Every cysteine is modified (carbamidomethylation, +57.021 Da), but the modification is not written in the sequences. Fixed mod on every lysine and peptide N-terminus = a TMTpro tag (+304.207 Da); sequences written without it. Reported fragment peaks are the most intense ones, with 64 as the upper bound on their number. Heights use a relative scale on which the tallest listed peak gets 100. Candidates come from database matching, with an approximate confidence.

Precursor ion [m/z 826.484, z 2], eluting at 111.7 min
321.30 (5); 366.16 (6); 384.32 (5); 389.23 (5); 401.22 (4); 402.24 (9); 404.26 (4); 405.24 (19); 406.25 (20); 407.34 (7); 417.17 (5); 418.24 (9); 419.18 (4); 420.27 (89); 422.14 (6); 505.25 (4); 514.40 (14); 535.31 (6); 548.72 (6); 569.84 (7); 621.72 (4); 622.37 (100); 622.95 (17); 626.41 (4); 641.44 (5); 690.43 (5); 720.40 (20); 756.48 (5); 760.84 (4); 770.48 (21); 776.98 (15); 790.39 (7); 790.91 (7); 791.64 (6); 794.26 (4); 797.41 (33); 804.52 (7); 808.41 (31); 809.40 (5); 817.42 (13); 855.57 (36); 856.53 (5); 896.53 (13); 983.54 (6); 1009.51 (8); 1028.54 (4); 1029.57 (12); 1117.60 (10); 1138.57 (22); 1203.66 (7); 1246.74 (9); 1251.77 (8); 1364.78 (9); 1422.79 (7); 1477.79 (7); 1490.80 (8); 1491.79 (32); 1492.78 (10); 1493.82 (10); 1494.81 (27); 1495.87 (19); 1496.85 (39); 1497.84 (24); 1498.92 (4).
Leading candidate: TEFDVLELLLR (confident, 99%)
Mods: only the fixed ones; Share of listed intensity explained: 27%; Bonds covered: 9 of 10; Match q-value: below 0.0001; Organism: Streptomyces formicae; Residues the ladder does not order: F3-D4
Fragment matches: y3 (401.22), y4 (514.40), y6 (756.48), y7 (855.57), y9 (1117.60), y10 (1246.74), b1 (406.25), b2 (535.31), b4 (797.41), b5 (896.53), b6 (1009.51), b7 (1138.57), b8 (1251.77), b9 (1364.78), b10 (1477.79), y3-17 (384.32), y5-17 (626.41), prec-18^2 (817.42), b1 13C (407.34), y7 13C (856.53)

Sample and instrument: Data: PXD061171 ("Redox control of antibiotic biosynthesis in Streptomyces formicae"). Sampled organism(s): Streptomyces formicae. Sample details: material: whole-cell biomass; medium: SFM agar; time: 5 days growth. Proteins were subjected to digestion with trypsin. Instrument: Orbitrap Eclipse (fragmentation by CID). Expect fragment mass errors of up to 0.5 m/z.